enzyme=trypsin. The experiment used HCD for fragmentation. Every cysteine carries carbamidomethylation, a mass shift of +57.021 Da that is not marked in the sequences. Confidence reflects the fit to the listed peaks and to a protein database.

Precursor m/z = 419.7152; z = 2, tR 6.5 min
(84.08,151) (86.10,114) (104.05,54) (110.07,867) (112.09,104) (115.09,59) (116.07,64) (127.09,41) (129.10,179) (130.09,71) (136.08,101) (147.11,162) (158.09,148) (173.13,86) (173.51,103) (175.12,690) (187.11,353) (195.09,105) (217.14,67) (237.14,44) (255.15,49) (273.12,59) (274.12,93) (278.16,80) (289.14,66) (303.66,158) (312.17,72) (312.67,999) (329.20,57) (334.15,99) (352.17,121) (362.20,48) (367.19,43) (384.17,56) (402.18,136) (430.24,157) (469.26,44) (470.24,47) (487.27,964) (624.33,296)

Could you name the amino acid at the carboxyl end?
R, that is, arginine.

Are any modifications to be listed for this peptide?
Modifications to report: none.

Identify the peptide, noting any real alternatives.
DVHGTGPR
Probability correct: 99%

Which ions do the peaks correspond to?
y1 at 175.12 | y3 at 329.20 | y4 at 430.24 | y5 at 487.27 | y6 at 624.33 | y6++ at 312.67 | y7++ at 362.20 | b3 at 352.17 | y1-NH3 at 158.09 | y2-NH3 at 255.15 | y3-NH3 at 312.17 | y5-H2O at 469.26 | y5-NH3 at 470.24 | y6-H2O++ at 303.66 | b3-H2O at 334.15 | a2 at 187.11 | int(HG) at 195.09 | int(VH) at 237.14 | immonium H at 110.07 | immonium R-NH3 at 112.09

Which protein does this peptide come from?
Dihydrolipoyllysine-residue acetyltransferase component of pyruvate dehydrogenase complex, mitochondrial (LAT1, P12695), residues 193 to 200.

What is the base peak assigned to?
m/z 312.67 is assigned as y6++, that is, the last 6 residues (HGTGPR), charge 2+.

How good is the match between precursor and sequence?
The deviation from the calculated m/z of 419.7119 is +7.8 ppm.